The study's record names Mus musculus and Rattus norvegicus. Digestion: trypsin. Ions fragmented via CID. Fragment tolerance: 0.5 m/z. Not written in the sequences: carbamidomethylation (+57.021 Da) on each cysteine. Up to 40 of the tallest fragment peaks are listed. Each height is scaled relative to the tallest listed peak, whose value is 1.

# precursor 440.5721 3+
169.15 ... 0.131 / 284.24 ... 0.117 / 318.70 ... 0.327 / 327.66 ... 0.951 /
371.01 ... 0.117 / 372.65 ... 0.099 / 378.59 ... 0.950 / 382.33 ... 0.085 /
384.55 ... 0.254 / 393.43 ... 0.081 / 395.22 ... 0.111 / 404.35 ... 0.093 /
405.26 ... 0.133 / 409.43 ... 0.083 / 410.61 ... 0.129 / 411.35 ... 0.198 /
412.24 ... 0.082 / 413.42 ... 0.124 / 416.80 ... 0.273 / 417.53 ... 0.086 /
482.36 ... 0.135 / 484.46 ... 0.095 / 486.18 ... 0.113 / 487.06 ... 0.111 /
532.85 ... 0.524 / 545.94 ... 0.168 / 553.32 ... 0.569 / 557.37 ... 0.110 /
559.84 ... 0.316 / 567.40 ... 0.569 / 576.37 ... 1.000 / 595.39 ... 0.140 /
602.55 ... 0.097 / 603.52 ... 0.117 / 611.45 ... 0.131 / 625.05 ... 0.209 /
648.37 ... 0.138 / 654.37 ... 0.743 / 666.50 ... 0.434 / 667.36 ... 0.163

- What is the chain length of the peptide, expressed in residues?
  Length: 13 residues.

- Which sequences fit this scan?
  {"APSPSLLPASDHK": 0.99}

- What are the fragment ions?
  b(2) = 169.15, y(2) = 284.24, y(6) 2+ = 327.66, b(8) 2+ = 382.33, y(7) 2+ or y(11) 3+ = 384.55, y(9) 2+ = 484.46, y(4) = 486.18, y(10) 2+ = 532.85, b(6) = 553.32, y(5) = 557.37, y(11) 2+ = 576.37, y(12) 2+ = 625.05, b(7)-H2O = 648.37, y(6) = 654.37, b(7) = 666.50, b(7) isotope = 667.36

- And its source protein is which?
  SH3 and multiple ankyrin repeat domains protein 1 (Shank1, D3YZU1, Mus musculus), residues 2004 to 2016; number of other genes with the same peptide: 1.

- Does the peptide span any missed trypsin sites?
  Missed sites: 0.